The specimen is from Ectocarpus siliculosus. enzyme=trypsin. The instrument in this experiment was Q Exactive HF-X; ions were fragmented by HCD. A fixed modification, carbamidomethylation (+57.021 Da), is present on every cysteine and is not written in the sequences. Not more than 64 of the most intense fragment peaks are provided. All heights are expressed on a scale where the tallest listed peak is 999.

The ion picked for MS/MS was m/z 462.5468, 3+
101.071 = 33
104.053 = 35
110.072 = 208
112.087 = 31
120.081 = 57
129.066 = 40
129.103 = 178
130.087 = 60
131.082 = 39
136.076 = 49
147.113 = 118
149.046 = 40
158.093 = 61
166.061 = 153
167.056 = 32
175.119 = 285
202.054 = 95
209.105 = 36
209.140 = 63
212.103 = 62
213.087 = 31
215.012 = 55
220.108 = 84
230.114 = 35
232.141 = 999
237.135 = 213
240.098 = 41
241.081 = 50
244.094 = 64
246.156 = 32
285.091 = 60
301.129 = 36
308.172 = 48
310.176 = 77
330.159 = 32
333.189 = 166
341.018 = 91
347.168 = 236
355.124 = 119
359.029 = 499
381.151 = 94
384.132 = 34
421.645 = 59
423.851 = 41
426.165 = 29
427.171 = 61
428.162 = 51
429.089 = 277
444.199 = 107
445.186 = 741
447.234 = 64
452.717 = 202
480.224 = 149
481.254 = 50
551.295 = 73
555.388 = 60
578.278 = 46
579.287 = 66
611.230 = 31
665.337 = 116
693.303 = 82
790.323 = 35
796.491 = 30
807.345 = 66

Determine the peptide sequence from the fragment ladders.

The neutral mass of the precursor (m/z 462.5468, 3+) is 1384.619 Da.

y series, read from the C-terminus, starting from water plus a proton (19.018):
y1 147.113: +128.095 = K
y2 310.176: +163.063 = Y
y3 447.234: +137.058 = H
y4 578.278: +131.044 = M
y5 693.303: +115.025 = D
y6 807.345: +114.042 = N
From the last y ion to the whole peptide (MH+): 578.28 = a gap that this step does not resolve

b series, read from the N-terminus, starting from a proton (1.007):
b2 237.135: +236.128 = a gap that may be H + V (this step gives no order)
b3 308.172: +71.037 = A
b5 480.224: +172.052 = a gap that may be D + G (this step gives no order)
b6 579.287: +99.063 = V

Combined: [gap 236.128]A[gap 172.052]VNDMHYK. These steps give only the mass of each gap.

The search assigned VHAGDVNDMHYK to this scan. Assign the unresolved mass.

VH accounts for the 236.128 gap (calc. 236.127).
GD accounts for the 172.052 gap (calc. 172.048).
Its calculated mass is 1384.619 Da, and the precursor gives 1384.619.

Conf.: 0.99
Assignments: b7++ 347.168 | b2+ 237.135 | immonium H 110.072 | y1-H2O+ 129.103 | b5+ 480.224 | y1+ 147.113 | internal HAGD 381.151 | y5+ 693.303 | y2+ 310.176 | a6+ 551.295 | b6+ 579.287 | y6+ 807.345 | internal AGD 244.094 | y3+ 447.234 | a2+ 209.140 | y1-NH3+ 130.087 | immonium Y 136.076 | b3+ 308.172 | y4+ 578.278 | y6-NH3+ 790.323 | immonium M 104.053 | internal DMH 384.132